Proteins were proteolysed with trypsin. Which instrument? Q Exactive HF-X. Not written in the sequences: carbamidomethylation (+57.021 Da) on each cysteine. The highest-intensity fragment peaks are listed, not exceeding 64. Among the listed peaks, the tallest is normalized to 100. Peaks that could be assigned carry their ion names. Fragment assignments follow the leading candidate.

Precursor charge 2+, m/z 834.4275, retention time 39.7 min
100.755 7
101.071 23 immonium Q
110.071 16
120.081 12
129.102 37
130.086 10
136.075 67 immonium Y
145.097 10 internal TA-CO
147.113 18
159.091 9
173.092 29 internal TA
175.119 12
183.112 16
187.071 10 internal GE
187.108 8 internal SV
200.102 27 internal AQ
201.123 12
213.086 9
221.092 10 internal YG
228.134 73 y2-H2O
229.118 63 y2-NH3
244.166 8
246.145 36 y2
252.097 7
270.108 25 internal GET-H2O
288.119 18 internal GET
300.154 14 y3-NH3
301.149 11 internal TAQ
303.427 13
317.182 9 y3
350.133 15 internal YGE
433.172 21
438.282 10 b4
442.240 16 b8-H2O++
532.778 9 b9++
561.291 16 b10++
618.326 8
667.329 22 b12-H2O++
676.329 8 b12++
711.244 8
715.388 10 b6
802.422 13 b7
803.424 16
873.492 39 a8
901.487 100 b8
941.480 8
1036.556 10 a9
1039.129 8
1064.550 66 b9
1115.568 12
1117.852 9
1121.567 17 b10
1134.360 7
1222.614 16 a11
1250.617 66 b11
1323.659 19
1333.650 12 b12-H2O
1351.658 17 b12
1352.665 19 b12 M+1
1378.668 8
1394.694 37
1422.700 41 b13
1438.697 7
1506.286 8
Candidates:
#1 RPAINYSVYGETAQV, probability 0.99
Modifications: none
Theoretical neutral mass: 1666.8315 Da
Explained intensity: 72%
Cleavages seen: 9 of 14
Cleavage: one end was not made by the enzyme